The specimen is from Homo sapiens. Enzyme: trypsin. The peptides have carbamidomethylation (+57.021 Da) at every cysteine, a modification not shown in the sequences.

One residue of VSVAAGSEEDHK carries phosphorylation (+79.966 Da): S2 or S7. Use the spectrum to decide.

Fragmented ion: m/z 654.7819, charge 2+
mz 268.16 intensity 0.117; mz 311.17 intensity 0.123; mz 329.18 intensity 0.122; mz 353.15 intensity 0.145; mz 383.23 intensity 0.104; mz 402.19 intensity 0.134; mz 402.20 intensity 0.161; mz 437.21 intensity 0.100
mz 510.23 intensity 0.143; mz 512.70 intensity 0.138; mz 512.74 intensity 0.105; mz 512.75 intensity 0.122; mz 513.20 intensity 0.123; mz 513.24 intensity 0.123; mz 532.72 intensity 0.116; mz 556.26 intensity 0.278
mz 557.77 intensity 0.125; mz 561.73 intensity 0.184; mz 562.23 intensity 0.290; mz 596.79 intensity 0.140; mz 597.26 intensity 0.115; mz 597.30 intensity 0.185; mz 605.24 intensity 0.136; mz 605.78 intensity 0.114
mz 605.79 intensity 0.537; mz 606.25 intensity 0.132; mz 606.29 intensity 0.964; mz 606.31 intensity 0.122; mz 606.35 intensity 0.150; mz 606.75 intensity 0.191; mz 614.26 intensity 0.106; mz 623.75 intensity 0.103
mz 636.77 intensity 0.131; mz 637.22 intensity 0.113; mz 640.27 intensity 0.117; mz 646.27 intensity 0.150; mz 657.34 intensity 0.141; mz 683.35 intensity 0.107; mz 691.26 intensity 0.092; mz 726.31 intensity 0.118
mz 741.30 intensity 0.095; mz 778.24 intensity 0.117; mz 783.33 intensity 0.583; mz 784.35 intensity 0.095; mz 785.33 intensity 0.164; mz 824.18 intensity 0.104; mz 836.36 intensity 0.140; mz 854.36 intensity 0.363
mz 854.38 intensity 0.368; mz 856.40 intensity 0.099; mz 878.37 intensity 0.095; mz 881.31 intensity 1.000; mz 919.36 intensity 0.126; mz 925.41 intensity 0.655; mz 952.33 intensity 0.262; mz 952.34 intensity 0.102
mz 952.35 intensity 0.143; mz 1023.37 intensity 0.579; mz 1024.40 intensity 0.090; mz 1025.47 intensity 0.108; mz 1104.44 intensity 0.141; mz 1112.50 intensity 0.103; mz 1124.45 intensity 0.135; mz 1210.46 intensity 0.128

The location is S7: VSVAAGS[+79.9663]EEDHK. For y10 2+ at 561.73, y7 at 881.31 and y9 at 1023.37, S7 gives a match and placement on S2 gives none.

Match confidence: very strong
Assigned peaks:
  881.31 y7
  952.34 y8
  1023.37 y9
  561.73 y10 2+
  605.24 y11 2+
  510.23 y4-H2O
  640.27 y5-NH3
  726.31 y6-H3PO4
  783.33 y7-H3PO4
  854.36 y8-H3PO4
  925.41 y9-H3PO4
  1104.44 y10-H2O
  512.74 y10-H3PO4 2+
  556.26 y11-H3PO4 2+
  268.16 b3-H2O
  605.78 parent-H3PO4 2+
  646.27 parent-NH3 2+
  329.18 internal SVAA